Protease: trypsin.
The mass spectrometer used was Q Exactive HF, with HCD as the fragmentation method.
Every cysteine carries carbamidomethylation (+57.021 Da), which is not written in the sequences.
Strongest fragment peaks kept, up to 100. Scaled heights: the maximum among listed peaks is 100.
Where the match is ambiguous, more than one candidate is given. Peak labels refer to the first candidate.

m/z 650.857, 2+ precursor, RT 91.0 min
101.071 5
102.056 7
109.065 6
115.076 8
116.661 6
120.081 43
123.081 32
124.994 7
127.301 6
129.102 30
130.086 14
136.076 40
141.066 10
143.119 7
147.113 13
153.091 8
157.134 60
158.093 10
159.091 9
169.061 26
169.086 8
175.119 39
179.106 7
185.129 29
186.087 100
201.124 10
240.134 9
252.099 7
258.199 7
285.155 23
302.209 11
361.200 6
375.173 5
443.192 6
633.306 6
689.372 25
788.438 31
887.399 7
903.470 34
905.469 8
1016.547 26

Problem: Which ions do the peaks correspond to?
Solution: y_1 = 175.119 | y_2 = 361.200 | y_5 = 689.372 | y_6 = 788.438 | y_7 = 903.470 | y_8 = 1016.547 | b_2 = 186.087 | b_3 = 285.155 | b_2-NH3 = 169.061 | a_2 = 158.093 | imm(Q) = 101.071 | imm(W) = 159.091

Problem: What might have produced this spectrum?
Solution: ANVLDVSQLWR, confident

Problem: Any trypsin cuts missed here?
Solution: No.